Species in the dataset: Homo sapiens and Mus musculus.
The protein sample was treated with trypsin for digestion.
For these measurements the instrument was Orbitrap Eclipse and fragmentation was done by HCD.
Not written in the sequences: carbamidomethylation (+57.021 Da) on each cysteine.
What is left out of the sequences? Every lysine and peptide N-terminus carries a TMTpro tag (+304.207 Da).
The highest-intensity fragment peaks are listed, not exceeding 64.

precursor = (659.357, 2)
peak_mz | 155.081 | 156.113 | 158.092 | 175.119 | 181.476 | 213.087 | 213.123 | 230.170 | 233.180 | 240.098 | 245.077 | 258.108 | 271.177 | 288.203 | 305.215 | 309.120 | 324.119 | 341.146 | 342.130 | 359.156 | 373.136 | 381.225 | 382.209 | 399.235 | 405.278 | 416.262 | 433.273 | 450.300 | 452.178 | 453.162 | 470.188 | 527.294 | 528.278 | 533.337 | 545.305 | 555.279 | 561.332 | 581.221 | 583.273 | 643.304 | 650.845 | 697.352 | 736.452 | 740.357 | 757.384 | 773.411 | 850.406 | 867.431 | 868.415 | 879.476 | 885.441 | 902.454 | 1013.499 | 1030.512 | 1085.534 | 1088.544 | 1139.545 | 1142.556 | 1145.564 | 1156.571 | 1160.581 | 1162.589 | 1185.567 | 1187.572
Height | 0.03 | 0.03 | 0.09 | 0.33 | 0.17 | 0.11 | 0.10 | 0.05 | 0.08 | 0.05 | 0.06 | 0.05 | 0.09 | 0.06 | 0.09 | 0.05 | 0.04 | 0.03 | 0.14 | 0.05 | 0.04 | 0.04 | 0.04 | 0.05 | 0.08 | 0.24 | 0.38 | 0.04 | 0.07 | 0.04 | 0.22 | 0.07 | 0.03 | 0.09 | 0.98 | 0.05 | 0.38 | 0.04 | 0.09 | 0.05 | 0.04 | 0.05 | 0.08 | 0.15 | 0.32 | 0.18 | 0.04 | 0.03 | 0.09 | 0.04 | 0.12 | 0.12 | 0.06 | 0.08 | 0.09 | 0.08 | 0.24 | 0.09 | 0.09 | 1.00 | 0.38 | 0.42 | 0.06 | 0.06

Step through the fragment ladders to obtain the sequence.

The precursor m/z of 659.357 at charge 2+ translates to a neutral mass of 1316.699 Da.

For the y series, read from the C-terminus and start from water plus a proton (19.018):
y1 175.119: +156.101 = R
y2 288.203: +113.084 = L/I
y3 416.262: +128.059 = Q
y4 545.305: +129.043 = E
y6 757.384: +212.079 = maybe D + P; order not shown
y7 885.441: +128.057 = Q
From the final y ion to the whole peptide (MH+): 432.27 = Q with the terminal +304.21

Beginning at a proton (1.007), read the b ions from the N-terminus:
b1 433.273: +432.266 = Q with the terminal +304.21
b2 561.332: +128.059 = Q
b4 773.411: +212.079 = maybe D + P; order not shown
b5 902.454: +129.043 = E
b6 1030.512: +128.058 = Q
Mass difference, last b ion to MH+ minus H2O: 269.18 = maybe L/I + R; order not shown

The steps fix QQ{212.079}EQLR, where a mass stands for residues that they leave open. Mass does not tell L from I, so L stands for either.

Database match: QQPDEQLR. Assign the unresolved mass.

212.079 = PD (calculated 212.080)
Total: 1316.701 Da calculated, 1316.699 Da from the precursor.

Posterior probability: 99%
Peak labels: y1-NH3 = 158.09; y1 = 175.12; int. PD = 213.09; int. EQ-H2O = 240.10; int. DE = 245.08; int. EQ = 258.11; y2-NH3 = 271.18; y2 = 288.20; cleaved tag = 305.22; int. PDE-H2O = 324.12; int. QPD = 341.15; int. PDE = 342.13; int. DEQ = 373.14; y3-NH3 = 399.24; a1 = 405.28; y3 = 416.26; b1 = 433.27; int. QPDE = 470.19; y4-H2O = 527.29; y4-NH3 = 528.28; a2 = 533.34; y4 = 545.31; b2 = 561.33; int. PDEQL = 583.27; y5-NH3 = 643.30; precursor-NH3^2+ = 650.85; y6-NH3 = 740.36; y6 = 757.38; b4 = 773.41; y7-H2O = 867.43; y7-NH3 = 868.42; y7 = 885.44; b5 = 902.45; b6 = 1030.51